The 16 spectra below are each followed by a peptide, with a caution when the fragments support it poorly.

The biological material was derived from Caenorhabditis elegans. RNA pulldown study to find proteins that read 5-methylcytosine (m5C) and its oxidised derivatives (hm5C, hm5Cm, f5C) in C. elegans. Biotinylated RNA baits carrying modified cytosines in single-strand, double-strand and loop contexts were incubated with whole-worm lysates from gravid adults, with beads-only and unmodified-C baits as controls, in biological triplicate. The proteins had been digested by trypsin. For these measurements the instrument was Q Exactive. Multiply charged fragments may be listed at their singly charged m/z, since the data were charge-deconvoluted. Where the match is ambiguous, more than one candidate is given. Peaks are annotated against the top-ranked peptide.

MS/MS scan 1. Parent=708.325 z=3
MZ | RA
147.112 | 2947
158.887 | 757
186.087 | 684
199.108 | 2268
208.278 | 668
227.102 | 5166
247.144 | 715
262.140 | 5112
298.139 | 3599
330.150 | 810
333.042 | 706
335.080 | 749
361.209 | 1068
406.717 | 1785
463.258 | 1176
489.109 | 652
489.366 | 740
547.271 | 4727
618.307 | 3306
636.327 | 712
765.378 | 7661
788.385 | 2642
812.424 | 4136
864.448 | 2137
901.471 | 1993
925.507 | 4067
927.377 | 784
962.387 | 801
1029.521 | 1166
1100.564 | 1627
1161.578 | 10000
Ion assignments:
- y1, 147.112
- y2, 262.140
- y3, 361.209
- y5, 547.271
- y6, 618.307
- y7, 765.378
- y8, 864.448
- y11, 1161.578
- b2, 186.087
- b9, 962.387
- internal-EP-CO, 199.108
- internal-EP, 227.102
- internal-VF, 247.144
- internal-AEP, 298.139
Likeliest peptide: ANC(cam)IDSTAEPEAVFAGEVN(deam)K [0.90]
Modifications: carbamidomethylation on C3 and deamidation on N19
Matched intensity: 67%
Order not fixed by the main ion series: A1-N2, C3-E9, P10-A12, G16-E17

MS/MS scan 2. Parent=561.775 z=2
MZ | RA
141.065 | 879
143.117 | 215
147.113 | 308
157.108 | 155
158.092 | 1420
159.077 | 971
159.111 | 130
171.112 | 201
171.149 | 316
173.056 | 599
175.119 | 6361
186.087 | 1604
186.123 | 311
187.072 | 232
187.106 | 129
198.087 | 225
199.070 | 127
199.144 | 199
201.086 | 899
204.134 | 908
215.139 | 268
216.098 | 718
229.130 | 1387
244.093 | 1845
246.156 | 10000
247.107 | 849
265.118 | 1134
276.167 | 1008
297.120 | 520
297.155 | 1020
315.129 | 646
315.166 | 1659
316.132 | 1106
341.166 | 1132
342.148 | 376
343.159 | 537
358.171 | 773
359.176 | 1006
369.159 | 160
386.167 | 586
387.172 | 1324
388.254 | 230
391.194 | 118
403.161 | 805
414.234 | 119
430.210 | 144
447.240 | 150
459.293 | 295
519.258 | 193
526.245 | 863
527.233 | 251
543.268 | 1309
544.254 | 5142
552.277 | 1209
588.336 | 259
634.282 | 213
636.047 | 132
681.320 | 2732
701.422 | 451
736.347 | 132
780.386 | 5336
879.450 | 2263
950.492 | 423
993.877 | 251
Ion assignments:
- y1, 175.119
- y2, 276.167
- y4, 552.277
- y5, 681.320
- y5++, 341.166
- y6, 780.386
- y7, 879.450
- y8, 950.492
- b2, 173.056
- b3, 244.093
- b4, 343.159
- y1-H2O, 157.108
- y1-NH3, 158.092
- a3, 216.098
- a4, 315.166
Likeliest peptide: GN(deam)AVVEFETR [0.98]
Modifications: deamidation on N2
Matched intensity: 41%
Order not fixed by the main ion series: G1-N2, F7-E8

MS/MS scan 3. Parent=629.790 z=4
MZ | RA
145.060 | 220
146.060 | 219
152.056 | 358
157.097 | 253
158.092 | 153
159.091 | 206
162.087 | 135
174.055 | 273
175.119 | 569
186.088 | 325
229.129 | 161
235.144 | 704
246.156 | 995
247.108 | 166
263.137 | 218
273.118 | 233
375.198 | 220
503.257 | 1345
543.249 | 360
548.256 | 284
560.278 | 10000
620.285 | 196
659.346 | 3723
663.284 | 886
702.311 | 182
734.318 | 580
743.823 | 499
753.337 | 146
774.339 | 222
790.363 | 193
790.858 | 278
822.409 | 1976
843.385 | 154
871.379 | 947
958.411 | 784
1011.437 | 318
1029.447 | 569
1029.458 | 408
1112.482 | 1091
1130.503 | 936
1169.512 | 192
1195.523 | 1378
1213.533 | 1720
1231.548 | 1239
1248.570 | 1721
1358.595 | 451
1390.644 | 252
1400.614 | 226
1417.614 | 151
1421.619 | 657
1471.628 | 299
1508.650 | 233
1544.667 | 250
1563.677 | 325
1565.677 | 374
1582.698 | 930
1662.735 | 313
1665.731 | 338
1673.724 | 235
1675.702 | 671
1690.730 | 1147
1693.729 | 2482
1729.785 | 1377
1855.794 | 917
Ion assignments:
- y1, 175.119
- y2, 246.156
- y3, 375.198
- y1-NH3, 158.092
- y2-NH3, 229.129
- b5-NH3++, 263.137
Likeliest peptide: IGKNEVIRSPSGDGDDEENEEAR [0.30] / MTADDFIETSERSATAEEGARAR selected as M+2 [0.15]

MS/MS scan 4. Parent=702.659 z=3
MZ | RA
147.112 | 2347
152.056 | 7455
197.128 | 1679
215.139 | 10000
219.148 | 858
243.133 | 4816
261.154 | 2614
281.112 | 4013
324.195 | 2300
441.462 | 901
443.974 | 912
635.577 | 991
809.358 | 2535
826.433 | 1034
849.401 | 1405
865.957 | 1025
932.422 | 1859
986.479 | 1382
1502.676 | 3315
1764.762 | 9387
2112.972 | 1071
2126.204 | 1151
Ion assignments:
- y1, 147.112
- y3, 261.154
- y8, 849.401
- y9, 986.479
- y13, 1502.676
- y14++, 809.358
- y15, 1764.762
- y16++, 932.422
- b2, 243.133
- b3-H2O, 324.195
- a2, 215.139
Likeliest peptide: ELVFDNC(cam)EIHESQIMGGK [0.90]
Modifications: carbamidomethylation on C7
Matched intensity: 67%
Termini: one end was not made by the enzyme
Order not fixed by the main ion series: E1-L2, N6-I9, E11-M15

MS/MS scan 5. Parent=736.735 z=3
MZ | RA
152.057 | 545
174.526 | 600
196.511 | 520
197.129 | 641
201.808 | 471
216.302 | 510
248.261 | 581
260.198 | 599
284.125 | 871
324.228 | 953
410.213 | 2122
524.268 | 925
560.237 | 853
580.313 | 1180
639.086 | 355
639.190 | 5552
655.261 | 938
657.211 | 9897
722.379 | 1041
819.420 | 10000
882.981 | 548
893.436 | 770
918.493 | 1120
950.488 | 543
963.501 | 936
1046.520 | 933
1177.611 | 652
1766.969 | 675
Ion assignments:
- y2, 260.198
- y6, 722.379
- y7, 819.420
- y7++, 410.213
- y8, 918.493
- b9, 963.501
- b11, 1177.611
- b10-H2O, 1046.520
- b10-NH3++, 524.268
- b11-H2O++, 580.313
- internal-VP, 197.129
- internal-PGE, 284.125
- internal-PGEFE, 560.237
Likeliest peptide: EIHINN(deam)GLATLLVPGEFEIK [0.70] / EIHIN(deam)NGLATLLVPGEFEIK [0.15]

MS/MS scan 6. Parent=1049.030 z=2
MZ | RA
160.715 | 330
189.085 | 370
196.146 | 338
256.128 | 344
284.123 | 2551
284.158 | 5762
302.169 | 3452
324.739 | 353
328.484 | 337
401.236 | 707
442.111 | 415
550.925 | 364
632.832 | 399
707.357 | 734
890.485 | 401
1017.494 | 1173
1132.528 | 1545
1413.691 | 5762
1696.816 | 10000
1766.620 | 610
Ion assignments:
- y9, 1017.494
- y10, 1132.528
- y13, 1413.691
- y13++, 707.357
- y16, 1696.816
- b2, 189.085
- b3, 302.169
- b4, 401.236
- b3-H2O, 284.158
- internal-PAD, 284.123
Likeliest peptide: STIVPADPAIDGSQVQNTQR [0.90]
Modifications: none
Matched intensity: 89%
Termini: one end was not made by the enzyme
Order not fixed by the main ion series: S1-T2, P5-D7, P8-I10, G12-R20

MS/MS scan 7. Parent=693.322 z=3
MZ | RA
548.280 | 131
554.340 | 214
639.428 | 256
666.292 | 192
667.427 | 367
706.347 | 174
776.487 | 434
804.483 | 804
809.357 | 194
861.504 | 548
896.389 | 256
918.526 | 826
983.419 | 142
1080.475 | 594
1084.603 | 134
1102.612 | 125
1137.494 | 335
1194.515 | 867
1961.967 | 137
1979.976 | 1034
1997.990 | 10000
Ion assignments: none made
Likeliest peptide: not identified

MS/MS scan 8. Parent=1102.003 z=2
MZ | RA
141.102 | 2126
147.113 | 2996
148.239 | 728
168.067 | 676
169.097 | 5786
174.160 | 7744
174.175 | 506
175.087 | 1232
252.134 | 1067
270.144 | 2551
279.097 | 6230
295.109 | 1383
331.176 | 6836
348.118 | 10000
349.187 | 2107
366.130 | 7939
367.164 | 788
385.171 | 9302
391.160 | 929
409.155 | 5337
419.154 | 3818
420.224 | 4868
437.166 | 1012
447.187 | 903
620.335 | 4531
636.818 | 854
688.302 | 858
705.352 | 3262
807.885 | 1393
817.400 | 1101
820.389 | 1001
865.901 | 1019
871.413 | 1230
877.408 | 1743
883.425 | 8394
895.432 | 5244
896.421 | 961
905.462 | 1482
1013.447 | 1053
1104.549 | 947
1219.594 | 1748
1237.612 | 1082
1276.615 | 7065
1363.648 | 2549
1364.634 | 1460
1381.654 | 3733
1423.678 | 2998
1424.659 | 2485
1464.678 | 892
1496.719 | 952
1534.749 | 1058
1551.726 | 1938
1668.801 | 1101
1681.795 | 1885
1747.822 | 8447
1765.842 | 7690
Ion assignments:
- y6, 705.352
- y8, 905.462
- y11, 1219.594
- y12, 1276.615
- y13, 1423.678
- y14, 1551.726
- b2, 295.109
Likeliest peptide: MYN(deam)IEQFGGQETVSEVNTR [0.35] / MYNIEQ(deam)FGGQETVSEVNTR [0.30] / MYNIEQFGGQETVSEVNTR selected as M+1 [0.25]

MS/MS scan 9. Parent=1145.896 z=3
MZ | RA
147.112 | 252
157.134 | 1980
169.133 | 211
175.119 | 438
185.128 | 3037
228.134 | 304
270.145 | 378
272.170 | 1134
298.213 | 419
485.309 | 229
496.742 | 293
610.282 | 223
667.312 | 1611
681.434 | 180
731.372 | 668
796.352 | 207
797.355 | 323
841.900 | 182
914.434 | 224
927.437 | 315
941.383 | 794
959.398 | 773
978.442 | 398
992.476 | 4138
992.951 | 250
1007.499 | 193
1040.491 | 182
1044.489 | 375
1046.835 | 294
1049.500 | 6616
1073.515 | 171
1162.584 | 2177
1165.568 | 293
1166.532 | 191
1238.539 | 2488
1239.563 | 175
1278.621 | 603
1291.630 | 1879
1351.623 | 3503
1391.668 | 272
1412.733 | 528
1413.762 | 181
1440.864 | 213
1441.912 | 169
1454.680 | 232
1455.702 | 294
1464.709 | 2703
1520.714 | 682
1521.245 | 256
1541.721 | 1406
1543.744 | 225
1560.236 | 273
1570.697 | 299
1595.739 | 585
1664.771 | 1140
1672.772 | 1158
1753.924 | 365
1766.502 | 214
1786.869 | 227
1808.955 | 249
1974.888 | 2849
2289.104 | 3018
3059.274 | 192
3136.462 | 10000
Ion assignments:
- y1, 175.119
- y7, 667.312
- y8, 796.352
- y10, 992.476
- y10++, 496.742
- y11, 1049.500
- y12, 1162.584
- y13, 1291.630
- y14, 1454.680
- y15, 1541.721
- y16, 1672.772
- y29, 3136.462
- b2, 185.128
- b3, 298.213
- y29-NH3++, 1560.236
- a2, 157.134
- y8 iso1, 797.355
Likeliest peptide: ALLPPYSEIQGNHDLLMSYELGPVEGGFSGSR selected as M+2 [0.80] / ALLPPYSEIQGN(deam)HDLLMSYELGPVEGGFSGSR selected as M+1 [0.10]

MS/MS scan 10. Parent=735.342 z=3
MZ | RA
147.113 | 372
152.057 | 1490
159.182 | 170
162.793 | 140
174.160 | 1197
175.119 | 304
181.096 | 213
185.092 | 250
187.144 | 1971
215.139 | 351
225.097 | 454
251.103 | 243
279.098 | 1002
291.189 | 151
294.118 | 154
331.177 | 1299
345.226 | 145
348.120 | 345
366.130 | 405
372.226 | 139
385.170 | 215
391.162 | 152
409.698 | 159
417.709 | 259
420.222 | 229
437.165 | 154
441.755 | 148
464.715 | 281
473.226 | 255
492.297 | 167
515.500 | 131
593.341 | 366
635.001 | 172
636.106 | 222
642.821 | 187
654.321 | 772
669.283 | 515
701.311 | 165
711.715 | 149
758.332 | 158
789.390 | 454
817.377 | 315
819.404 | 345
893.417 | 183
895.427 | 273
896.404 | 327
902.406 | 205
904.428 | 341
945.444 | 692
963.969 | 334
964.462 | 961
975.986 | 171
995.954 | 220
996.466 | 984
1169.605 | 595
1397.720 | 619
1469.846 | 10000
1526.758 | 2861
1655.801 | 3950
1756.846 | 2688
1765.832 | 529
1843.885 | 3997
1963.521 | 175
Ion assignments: none made
Likeliest peptide: no peptide assigned

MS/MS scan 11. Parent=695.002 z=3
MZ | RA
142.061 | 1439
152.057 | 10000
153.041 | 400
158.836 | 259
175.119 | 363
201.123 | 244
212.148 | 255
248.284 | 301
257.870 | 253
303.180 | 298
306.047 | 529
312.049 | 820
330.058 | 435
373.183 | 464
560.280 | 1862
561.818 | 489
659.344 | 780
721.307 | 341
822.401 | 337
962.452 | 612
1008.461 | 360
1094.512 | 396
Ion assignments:
- y1, 175.119
- y2, 303.180
- y5, 659.344
- y8, 962.452
- b3, 373.183
- b7, 721.307
- b10, 1008.461
Likeliest peptide: RTN(deam)SSSSISSIDTSDQIQR [0.85]
Modifications: deamidation on N3
Matched intensity: 15%
Order not fixed by the main ion series: R1-N3, I8-S10, D12-S14, D15-I17

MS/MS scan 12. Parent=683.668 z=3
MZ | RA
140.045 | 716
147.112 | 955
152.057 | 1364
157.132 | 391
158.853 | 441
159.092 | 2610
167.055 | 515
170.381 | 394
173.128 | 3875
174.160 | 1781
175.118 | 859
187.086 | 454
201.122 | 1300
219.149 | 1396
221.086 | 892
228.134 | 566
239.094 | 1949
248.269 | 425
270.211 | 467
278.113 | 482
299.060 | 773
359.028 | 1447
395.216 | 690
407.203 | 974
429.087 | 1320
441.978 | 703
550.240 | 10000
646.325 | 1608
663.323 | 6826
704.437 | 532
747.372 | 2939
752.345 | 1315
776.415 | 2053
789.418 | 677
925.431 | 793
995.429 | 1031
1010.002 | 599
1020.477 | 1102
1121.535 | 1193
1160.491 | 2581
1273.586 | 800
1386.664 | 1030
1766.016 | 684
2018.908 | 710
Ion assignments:
- y1, 175.118
- y5, 550.240
- y6, 663.323
- y7, 776.415
- b2, 201.122
- b10, 1160.491
- b11, 1273.586
- b12, 1386.664
- a2, 173.128
- internal-LN, 228.134
Likeliest peptide: SLNEIRN(deam)GC(cam)DILIGTC(cam)GR [0.70] / SLN(deam)EIRNGC(cam)DILIGTC(cam)GR [0.15]

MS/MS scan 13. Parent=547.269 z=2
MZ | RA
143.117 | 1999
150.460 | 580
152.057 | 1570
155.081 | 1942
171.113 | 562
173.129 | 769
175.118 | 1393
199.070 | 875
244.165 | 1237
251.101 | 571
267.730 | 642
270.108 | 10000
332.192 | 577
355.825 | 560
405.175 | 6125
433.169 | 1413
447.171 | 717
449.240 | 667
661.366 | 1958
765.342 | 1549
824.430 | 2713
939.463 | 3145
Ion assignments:
- y1, 175.118
- y5, 661.366
- y6, 824.430
- y7, 939.463
- b2, 155.081
- b3, 270.108
- b4, 433.169
- a4, 405.175
Likeliest peptide: (+26)-AGDYIPFER [0.85]
Modifications: an acetaldehyde adduct on the N-terminus
Matched intensity: 69%
Order not fixed by the main ion series: A1-G2, I5-E8

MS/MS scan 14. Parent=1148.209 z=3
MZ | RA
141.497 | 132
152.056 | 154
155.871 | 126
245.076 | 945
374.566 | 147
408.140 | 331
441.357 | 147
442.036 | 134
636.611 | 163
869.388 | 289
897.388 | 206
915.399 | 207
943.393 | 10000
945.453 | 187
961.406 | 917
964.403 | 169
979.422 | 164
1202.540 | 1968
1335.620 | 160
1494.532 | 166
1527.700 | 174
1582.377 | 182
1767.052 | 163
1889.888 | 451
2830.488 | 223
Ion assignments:
- y10, 1202.540
- y13, 1527.700
- y16, 1889.888
- y16++, 945.453
- b2, 245.076
- b3, 408.140
- b12-H2O, 1335.620
Likeliest peptide: DEYIGGAFLNC(cam)ITVPHQPLDPNN(deam)VDMQVER [0.25] / DEYIGGAFLNC(cam)ITVPHQPLDPN(deam)NVDMQVER [0.20] / DEYIGGAFLNC(cam)ITVPHQPLDPNNVDMQ(deam)VER [0.10]

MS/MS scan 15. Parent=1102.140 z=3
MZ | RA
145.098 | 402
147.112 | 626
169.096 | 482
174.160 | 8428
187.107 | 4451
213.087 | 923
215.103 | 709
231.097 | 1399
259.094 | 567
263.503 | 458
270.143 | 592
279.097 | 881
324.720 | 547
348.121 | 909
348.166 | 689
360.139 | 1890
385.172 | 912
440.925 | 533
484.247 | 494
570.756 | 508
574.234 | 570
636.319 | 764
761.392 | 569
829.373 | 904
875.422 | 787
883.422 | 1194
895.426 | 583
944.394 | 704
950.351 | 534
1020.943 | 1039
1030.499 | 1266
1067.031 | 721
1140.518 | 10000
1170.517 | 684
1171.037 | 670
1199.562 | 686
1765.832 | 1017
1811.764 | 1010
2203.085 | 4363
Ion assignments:
- y1, 147.112
- y4, 484.247
- y7, 829.373
- y8, 944.394
- y10, 1140.518
- y10++, 570.756
- y16, 1811.764
- y21++, 1170.517
- b2, 215.103
- b5, 574.234
- a2, 187.107
- internal-TEE, 360.139
Likeliest peptide: DVTEEMEETGQIEGLEDEQPVDSEEHEAK selected as M+2 [0.90]
Modifications: none
Matched intensity: 41%
Order not fixed by the main ion series: D1-V2, T3-E5, M6-E8, T9-E13, G14-Q19, P20-V21, S23-E25, H26-A28

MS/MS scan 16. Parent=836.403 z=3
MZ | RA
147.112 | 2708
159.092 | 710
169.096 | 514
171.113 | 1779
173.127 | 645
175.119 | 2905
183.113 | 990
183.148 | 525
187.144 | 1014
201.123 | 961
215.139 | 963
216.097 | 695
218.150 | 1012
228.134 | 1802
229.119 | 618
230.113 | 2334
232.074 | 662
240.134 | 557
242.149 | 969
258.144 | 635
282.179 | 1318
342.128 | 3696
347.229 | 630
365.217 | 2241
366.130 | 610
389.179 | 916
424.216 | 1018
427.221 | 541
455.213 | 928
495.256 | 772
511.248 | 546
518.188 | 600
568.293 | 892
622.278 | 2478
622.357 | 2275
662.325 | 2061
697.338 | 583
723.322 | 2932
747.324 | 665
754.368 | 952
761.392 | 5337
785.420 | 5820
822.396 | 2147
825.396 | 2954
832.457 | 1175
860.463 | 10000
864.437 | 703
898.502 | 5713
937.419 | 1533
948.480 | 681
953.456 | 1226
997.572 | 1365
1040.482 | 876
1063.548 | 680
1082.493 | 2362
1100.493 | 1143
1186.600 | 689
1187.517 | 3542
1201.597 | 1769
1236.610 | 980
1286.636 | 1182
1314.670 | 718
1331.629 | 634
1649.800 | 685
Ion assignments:
- y1, 175.119
- y6, 622.278
- y7, 723.322
- y8, 822.396
- y9, 937.419
- y10, 1100.493
- y11, 1187.517
- b2, 171.113
- b3, 258.144
- b3-H2O, 240.134
- internal-SYD, 366.130
Likeliest peptide: VASTENGVIFSTISYDVTGSTSDR selected as M+1 [0.80] / VASTEN(deam)GVIFSTISYDVTGSTSDR [0.10]